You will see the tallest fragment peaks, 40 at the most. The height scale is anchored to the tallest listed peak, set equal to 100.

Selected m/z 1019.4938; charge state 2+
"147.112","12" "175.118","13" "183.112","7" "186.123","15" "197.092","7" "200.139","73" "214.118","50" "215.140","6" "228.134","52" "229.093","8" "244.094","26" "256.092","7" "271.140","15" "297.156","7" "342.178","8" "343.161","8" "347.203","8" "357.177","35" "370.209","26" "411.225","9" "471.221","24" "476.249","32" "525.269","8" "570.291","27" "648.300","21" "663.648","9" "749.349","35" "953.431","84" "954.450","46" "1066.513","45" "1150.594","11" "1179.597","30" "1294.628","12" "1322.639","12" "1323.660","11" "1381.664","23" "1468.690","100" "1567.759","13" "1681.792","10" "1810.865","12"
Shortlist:
  NIENVSSDILGFTGDEATR [0.99]
Mods: none | Molecular formula: C85H136N24O34 | Monoisotopic mass: 2036.9651 Da | Share of listed intensity explained: 83% | Backbone bonds with an ion: 14 of 18 | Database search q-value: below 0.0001 | Order not shown by the fragments: N1-I2, G11-F12, G14-D15, A17-T18
Assignments:
ion	m/z
y1+	175.118
int(NV-CO)	186.123
a2+	200.139
int(NV)	214.118
b2+	228.134
int(EN)	244.094
int(ENV)	343.161
y3+	347.203
b3+	357.177
b4+	471.221
y4+	476.249
b5+	570.291
y6+	648.300
y7+	749.349
y9+	953.431
b9-H2O+	954.450
y10+	1066.513
y11+	1179.597
y12+	1294.628
y13+	1381.664
y14+	1468.690
y15+	1567.759
y16+	1681.792
y17+	1810.865

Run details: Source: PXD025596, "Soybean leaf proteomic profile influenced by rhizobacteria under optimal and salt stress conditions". The biological material was derived from Glycine max. Recorded for this sample: material: leaf; setting: growth chamber, vermiculite; time: 28 days after planting. For digestion, trypsin was used. What were the spectra measured on? Q Exactive HF.